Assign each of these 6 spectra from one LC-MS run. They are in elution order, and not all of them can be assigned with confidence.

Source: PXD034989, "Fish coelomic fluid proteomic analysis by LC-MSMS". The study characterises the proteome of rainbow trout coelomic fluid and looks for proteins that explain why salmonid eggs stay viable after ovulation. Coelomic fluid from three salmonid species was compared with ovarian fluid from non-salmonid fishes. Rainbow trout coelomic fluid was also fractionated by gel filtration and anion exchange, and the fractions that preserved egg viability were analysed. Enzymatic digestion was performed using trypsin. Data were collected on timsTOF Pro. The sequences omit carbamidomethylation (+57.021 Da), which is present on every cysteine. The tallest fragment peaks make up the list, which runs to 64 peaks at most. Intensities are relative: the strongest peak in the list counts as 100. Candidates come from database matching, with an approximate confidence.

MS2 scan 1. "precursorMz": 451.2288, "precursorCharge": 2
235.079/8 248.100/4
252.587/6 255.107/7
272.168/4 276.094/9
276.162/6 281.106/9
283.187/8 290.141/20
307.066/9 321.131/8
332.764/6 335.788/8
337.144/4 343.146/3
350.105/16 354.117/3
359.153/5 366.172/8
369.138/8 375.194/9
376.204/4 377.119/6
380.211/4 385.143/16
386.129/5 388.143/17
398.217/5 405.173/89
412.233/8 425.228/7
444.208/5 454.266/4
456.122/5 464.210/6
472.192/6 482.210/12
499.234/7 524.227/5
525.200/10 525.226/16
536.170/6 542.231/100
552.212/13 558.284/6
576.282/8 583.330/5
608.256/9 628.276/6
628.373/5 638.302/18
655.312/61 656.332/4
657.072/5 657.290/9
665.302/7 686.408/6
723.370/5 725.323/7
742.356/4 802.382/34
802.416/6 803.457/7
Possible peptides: {"VFIHDDR": "probable, 90%"}
Monoisotopic mass: 900.4454 Da; Mass error: -2.6 ppm
Fragment annotation:
235.079/8[unknown] 248.100/4[unknown]
252.587/6[unknown] 255.107/7[unknown]
272.168/4[unknown] 276.094/9[unknown]
276.162/6[unknown] 281.106/9[unknown]
283.187/8[unknown] 290.141/20[y2+]
307.066/9[unknown] 321.131/8[unknown]
332.764/6[unknown] 335.788/8[unknown]
337.144/4[unknown] 343.146/3[unknown]
350.105/16[unknown] 354.117/3[unknown]
359.153/5[unknown] 366.172/8[unknown]
369.138/8[unknown] 375.194/9[unknown]
376.204/4[unknown] 377.119/6[unknown]
380.211/4[unknown] 385.143/16[unknown]
386.129/5[unknown] 388.143/17[y3-NH3+]
398.217/5[int. FIH] 405.173/89[y3+]
412.233/8[unknown] 425.228/7[unknown]
444.208/5[unknown] 454.266/4[unknown]
456.122/5[unknown] 464.210/6[unknown]
472.192/6[unknown] 482.210/12[unknown]
499.234/7[unknown] 524.227/5[y4-H2O+]
525.200/10[y4-NH3+] 525.226/16[unknown]
536.170/6[unknown] 542.231/100[y4+]
552.212/13[unknown] 558.284/6[unknown]
576.282/8[unknown] 583.330/5[unknown]
608.256/9[unknown] 628.276/6[unknown]
628.373/5[unknown] 638.302/18[unknown]
655.312/61[y5+] 656.332/4[unknown]
657.072/5[unknown] 657.290/9[unknown]
665.302/7[unknown] 686.408/6[unknown]
723.370/5[unknown] 725.323/7[unknown]
742.356/4[unknown] 802.382/34[y6+]
802.416/6[unknown] 803.457/7[unknown]

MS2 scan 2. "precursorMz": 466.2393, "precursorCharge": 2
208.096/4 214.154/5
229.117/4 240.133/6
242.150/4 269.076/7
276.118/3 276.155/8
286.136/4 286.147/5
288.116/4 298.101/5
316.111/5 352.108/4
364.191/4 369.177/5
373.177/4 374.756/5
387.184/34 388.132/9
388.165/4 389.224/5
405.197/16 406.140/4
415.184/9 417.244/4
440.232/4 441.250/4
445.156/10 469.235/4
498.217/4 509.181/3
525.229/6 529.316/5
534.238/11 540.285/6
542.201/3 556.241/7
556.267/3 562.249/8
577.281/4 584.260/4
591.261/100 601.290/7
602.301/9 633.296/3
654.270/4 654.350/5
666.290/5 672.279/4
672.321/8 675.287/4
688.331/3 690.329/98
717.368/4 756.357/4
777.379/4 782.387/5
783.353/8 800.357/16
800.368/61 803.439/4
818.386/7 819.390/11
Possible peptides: {"IQVGEEEK": "probable, 95%"}
Monoisotopic mass: 930.4658 Da; Mass error: -1.9 ppm
Fragment annotation:
208.096/4[unknown] 214.154/5[a2+]
229.117/4[unknown] 240.133/6[unknown]
242.150/4[b2+] 269.076/7[unknown]
276.118/3[unknown] 276.155/8[y2+]
286.136/4[unknown] 286.147/5[unknown]
288.116/4[unknown] 298.101/5[int. GEE-H2O]
316.111/5[int. GEE] 352.108/4[unknown]
364.191/4[unknown] 369.177/5[unknown]
373.177/4[unknown] 374.756/5[unknown]
387.184/34[y3-H2O+] 388.132/9[int. EEE]
388.165/4[unknown] 389.224/5[unknown]
405.197/16[y3+] 406.140/4[unknown]
415.184/9[int. VGEE] 417.244/4[unknown]
440.232/4[unknown] 441.250/4[unknown]
445.156/10[int. GEEE] 469.235/4[unknown]
498.217/4[unknown] 509.181/3[unknown]
525.229/6[unknown] 529.316/5[unknown]
534.238/11[y4+] 540.285/6[unknown]
542.201/3[unknown] 556.241/7[unknown]
556.267/3[unknown] 562.249/8[unknown]
577.281/4[unknown] 584.260/4[unknown]
591.261/100[y5+] 601.290/7[unknown]
602.301/9[unknown] 633.296/3[unknown]
654.270/4[unknown] 654.350/5[unknown]
666.290/5[unknown] 672.279/4[unknown]
672.321/8[y6-H2O+] 675.287/4[unknown]
688.331/3[unknown] 690.329/98[y6+]
717.368/4[unknown] 756.357/4[unknown]
777.379/4[unknown] 782.387/5[unknown]
783.353/8[unknown] 800.357/16[unknown]
800.368/61[unknown] 803.439/4[unknown]
818.386/7[y7+] 819.390/11[unknown]

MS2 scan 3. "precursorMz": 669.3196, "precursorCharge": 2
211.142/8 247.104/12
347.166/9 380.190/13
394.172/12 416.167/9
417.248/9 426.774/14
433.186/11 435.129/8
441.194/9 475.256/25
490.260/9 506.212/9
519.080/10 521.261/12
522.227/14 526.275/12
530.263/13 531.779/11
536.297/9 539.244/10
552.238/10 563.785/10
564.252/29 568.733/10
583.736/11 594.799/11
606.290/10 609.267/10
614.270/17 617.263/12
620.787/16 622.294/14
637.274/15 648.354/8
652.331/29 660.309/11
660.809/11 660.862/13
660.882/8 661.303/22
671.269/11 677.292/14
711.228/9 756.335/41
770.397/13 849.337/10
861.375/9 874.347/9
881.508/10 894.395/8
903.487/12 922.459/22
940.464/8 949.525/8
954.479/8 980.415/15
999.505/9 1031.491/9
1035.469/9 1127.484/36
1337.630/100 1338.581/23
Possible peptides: {"PIFSHFSQSCK": "probable, 90%"}
Monoisotopic mass: 1336.6234 Da; Mass error: +0.9 ppm
Fragment annotation:
211.142/8[b2+] 247.104/12[unknown]
347.166/9[unknown] 380.190/13[unknown]
394.172/12[y3+] 416.167/9[unknown]
417.248/9[unknown] 426.774/14[unknown]
433.186/11[unknown] 435.129/8[unknown]
441.194/9[unknown] 475.256/25[unknown]
490.260/9[unknown] 506.212/9[unknown]
519.080/10[unknown] 521.261/12[unknown]
522.227/14[y4+] 526.275/12[unknown]
530.263/13[unknown] 531.779/11[unknown]
536.297/9[unknown] 539.244/10[unknown]
552.238/10[unknown] 563.785/10[unknown]
564.252/29[y9++] 568.733/10[unknown]
583.736/11[unknown] 594.799/11[unknown]
606.290/10[unknown] 609.267/10[y5+]
614.270/17[unknown] 617.263/12[unknown]
620.787/16[y10++] 622.294/14[unknown]
637.274/15[unknown] 648.354/8[unknown]
652.331/29[unknown] 660.309/11[precursor-H2O++]
660.809/11[precursor-NH3++] 660.862/13[unknown]
660.882/8[unknown] 661.303/22[unknown]
671.269/11[unknown] 677.292/14[unknown]
711.228/9[unknown] 756.335/41[y6+]
770.397/13[unknown] 849.337/10[unknown]
861.375/9[unknown] 874.347/9[unknown]
881.508/10[unknown] 894.395/8[unknown]
903.487/12[unknown] 922.459/22[unknown]
940.464/8[unknown] 949.525/8[unknown]
954.479/8[unknown] 980.415/15[y8+]
999.505/9[unknown] 1031.491/9[b9+]
1035.469/9[unknown] 1127.484/36[y9+]
1337.630/100[unknown] 1338.581/23[unknown]

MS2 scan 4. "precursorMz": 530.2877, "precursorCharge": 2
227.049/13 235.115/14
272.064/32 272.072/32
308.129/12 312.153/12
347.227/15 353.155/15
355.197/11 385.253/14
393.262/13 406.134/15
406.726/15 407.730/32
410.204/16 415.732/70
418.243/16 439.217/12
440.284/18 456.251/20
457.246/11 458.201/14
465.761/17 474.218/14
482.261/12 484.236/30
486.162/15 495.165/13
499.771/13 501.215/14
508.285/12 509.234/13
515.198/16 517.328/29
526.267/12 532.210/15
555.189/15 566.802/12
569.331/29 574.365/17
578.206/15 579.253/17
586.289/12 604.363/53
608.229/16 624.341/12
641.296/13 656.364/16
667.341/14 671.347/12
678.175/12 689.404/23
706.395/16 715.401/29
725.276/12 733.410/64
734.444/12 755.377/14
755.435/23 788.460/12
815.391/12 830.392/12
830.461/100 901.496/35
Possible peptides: {"ASAPESGLLSK": "secure, 98%"}
Monoisotopic mass: 1058.5608 Da; Mass error: +0.1 ppm
Fragment annotation:
227.049/13[unknown] 235.115/14[unknown]
272.064/32[unknown] 272.072/32[unknown]
308.129/12[unknown] 312.153/12[unknown]
347.227/15[y3+] 353.155/15[unknown]
355.197/11[unknown] 385.253/14[unknown]
393.262/13[unknown] 406.134/15[unknown]
406.726/15[y8-H2O++] 407.730/32[unknown]
410.204/16[unknown] 415.732/70[y8++]
418.243/16[unknown] 439.217/12[unknown]
440.284/18[unknown] 456.251/20[unknown]
457.246/11[unknown] 458.201/14[unknown]
465.761/17[unknown] 474.218/14[unknown]
482.261/12[unknown] 484.236/30[int. PESGL]
486.162/15[unknown] 495.165/13[unknown]
499.771/13[unknown] 501.215/14[unknown]
508.285/12[unknown] 509.234/13[unknown]
515.198/16[unknown] 517.328/29[y5+]
526.267/12[unknown] 532.210/15[unknown]
555.189/15[unknown] 566.802/12[unknown]
569.331/29[unknown] 574.365/17[unknown]
578.206/15[unknown] 579.253/17[unknown]
586.289/12[unknown] 604.363/53[y6+]
608.229/16[unknown] 624.341/12[unknown]
641.296/13[unknown] 656.364/16[unknown]
667.341/14[unknown] 671.347/12[unknown]
678.175/12[unknown] 689.404/23[unknown]
706.395/16[unknown] 715.401/29[y7-H2O+]
725.276/12[unknown] 733.410/64[y7+]
734.444/12[unknown] 755.377/14[unknown]
755.435/23[unknown] 788.460/12[unknown]
815.391/12[unknown] 830.392/12[unknown]
830.461/100[y8+] 901.496/35[y9+]

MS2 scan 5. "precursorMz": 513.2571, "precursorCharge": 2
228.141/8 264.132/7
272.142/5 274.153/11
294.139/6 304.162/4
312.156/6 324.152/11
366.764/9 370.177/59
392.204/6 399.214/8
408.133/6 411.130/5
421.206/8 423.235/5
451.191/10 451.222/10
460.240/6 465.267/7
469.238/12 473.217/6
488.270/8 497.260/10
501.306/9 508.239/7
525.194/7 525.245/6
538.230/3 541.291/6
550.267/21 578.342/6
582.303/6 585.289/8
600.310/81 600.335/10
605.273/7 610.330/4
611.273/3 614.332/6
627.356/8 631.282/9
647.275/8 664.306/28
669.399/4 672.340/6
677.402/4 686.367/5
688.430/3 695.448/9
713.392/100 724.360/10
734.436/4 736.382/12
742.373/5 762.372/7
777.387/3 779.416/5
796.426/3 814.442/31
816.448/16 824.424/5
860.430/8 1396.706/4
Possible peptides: {"FTLNVM[Oxidation]ER": "probable, 90%"}
Monoisotopic mass: 1024.5012 Da; Mass error: -1.5 ppm; Source protein: Uncharacterized protein LOC122135912 isoform X1 (LOC122135912, A0A9Q9VYF0)
Fragment annotation:
228.141/8[unknown] 264.132/7[unknown]
272.142/5[unknown] 274.153/11[unknown]
294.139/6[unknown] 304.162/4[y2+]
312.156/6[unknown] 324.152/11[unknown]
366.764/9[unknown] 370.177/59[unknown]
392.204/6[unknown] 399.214/8[unknown]
408.133/6[unknown] 411.130/5[unknown]
421.206/8[unknown] 423.235/5[unknown]
451.191/10[y3+] 451.222/10[unknown]
460.240/6[unknown] 465.267/7[unknown]
469.238/12[unknown] 473.217/6[unknown]
488.270/8[unknown] 497.260/10[unknown]
501.306/9[unknown] 508.239/7[unknown]
525.194/7[unknown] 525.245/6[unknown]
538.230/3[unknown] 541.291/6[unknown]
550.267/21[y4+] 578.342/6[unknown]
582.303/6[unknown] 585.289/8[unknown]
600.310/81[y5-CH4SO+] 600.335/10[unknown]
605.273/7[unknown] 610.330/4[unknown]
611.273/3[unknown] 614.332/6[unknown]
627.356/8[unknown] 631.282/9[unknown]
647.275/8[y5-NH3+] 664.306/28[y5+]
669.399/4[unknown] 672.340/6[unknown]
677.402/4[unknown] 686.367/5[unknown]
688.430/3[unknown] 695.448/9[unknown]
713.392/100[y6-CH4SO+] 724.360/10[unknown]
734.436/4[unknown] 736.382/12[unknown]
742.373/5[unknown] 762.372/7[unknown]
777.387/3[y6+] 779.416/5[unknown]
796.426/3[unknown] 814.442/31[y7-CH4SO+]
816.448/16[unknown] 824.424/5[unknown]
860.430/8[y7-H2O+] 1396.706/4[unknown]

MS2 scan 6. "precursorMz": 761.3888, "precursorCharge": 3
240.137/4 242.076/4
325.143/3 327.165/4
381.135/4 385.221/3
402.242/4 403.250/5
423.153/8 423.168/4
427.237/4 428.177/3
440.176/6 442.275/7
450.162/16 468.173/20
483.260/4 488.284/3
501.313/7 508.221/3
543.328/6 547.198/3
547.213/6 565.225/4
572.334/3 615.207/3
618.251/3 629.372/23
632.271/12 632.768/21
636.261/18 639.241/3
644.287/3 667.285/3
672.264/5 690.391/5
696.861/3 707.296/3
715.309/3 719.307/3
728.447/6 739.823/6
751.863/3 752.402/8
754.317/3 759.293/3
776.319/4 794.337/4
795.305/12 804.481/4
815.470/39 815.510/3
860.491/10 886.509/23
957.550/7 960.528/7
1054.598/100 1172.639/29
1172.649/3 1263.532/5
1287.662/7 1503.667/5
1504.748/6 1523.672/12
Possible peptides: {"VFTNVGNTYNPNTGIFTAPVR": "favoured, 80%"}
Fragment annotation:
240.137/4[unknown] 242.076/4[unknown]
325.143/3[unknown] 327.165/4[unknown]
381.135/4[unknown] 385.221/3[unknown]
402.242/4[y7++] 403.250/5[unknown]
423.153/8[unknown] 423.168/4[unknown]
427.237/4[unknown] 428.177/3[unknown]
440.176/6[unknown] 442.275/7[y4+]
450.162/16[unknown] 468.173/20[unknown]
483.260/4[unknown] 488.284/3[unknown]
501.313/7[unknown] 508.221/3[unknown]
543.328/6[y5+] 547.198/3[unknown]
547.213/6[unknown] 565.225/4[unknown]
572.334/3[unknown] 615.207/3[unknown]
618.251/3[unknown] 629.372/23[unknown]
632.271/12[unknown] 632.768/21[unknown]
636.261/18[unknown] 639.241/3[unknown]
644.287/3[unknown] 667.285/3[unknown]
672.264/5[unknown] 690.391/5[y6+]
696.861/3[unknown] 707.296/3[unknown]
715.309/3[unknown] 719.307/3[unknown]
728.447/6[unknown] 739.823/6[unknown]
751.863/3[unknown] 752.402/8[unknown]
754.317/3[unknown] 759.293/3[unknown]
776.319/4[unknown] 794.337/4[unknown]
795.305/12[unknown] 804.481/4[unknown]
815.470/39[unknown] 815.510/3[unknown]
860.491/10[y8+] 886.509/23[unknown]
957.550/7[unknown] 960.528/7[unknown]
1054.598/100[unknown] 1172.639/29[y11+]
1172.649/3[unknown] 1263.532/5[unknown]
1287.662/7[unknown] 1503.667/5[unknown]
1504.748/6[unknown] 1523.672/12[unknown]